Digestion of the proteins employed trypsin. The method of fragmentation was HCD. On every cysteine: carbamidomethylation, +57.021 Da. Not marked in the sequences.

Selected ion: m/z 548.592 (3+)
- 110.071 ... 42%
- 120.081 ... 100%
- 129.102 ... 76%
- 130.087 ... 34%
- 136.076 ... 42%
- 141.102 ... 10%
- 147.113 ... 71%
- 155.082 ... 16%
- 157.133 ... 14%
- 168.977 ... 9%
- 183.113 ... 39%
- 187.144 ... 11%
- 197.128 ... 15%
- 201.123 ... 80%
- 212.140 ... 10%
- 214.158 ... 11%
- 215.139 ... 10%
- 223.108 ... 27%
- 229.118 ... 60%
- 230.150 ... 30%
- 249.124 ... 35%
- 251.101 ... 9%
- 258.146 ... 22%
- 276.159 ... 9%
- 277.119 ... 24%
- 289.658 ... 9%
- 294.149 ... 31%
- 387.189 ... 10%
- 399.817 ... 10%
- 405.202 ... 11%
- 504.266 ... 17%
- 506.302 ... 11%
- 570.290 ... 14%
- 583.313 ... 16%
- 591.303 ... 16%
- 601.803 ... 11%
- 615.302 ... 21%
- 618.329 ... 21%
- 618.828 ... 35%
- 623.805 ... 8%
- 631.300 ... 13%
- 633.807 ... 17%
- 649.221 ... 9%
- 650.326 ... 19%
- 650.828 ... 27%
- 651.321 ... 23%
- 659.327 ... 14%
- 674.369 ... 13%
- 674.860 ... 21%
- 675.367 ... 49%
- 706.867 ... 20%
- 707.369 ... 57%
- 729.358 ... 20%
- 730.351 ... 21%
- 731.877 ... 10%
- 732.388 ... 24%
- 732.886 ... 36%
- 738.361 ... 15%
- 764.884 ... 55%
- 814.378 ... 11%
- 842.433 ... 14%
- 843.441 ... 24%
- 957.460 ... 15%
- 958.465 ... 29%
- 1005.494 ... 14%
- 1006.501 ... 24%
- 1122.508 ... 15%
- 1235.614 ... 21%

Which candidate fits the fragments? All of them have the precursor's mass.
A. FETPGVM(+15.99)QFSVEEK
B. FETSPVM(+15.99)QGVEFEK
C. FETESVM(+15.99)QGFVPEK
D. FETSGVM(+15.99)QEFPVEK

A.

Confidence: 99%
Peak assignments:
120.081	imm F
129.102	y1-H2O
130.087	y1-NH3
147.113	y1
249.124	a2
258.146	y2-H2O
276.159	y2
277.119	b2
387.189	y3-H2O
405.202	y3
504.266	y4
591.303	y5
601.803	y11-CH4SO++
631.300	b6
633.807	y11++
738.361	y6
1122.508	b10-H2O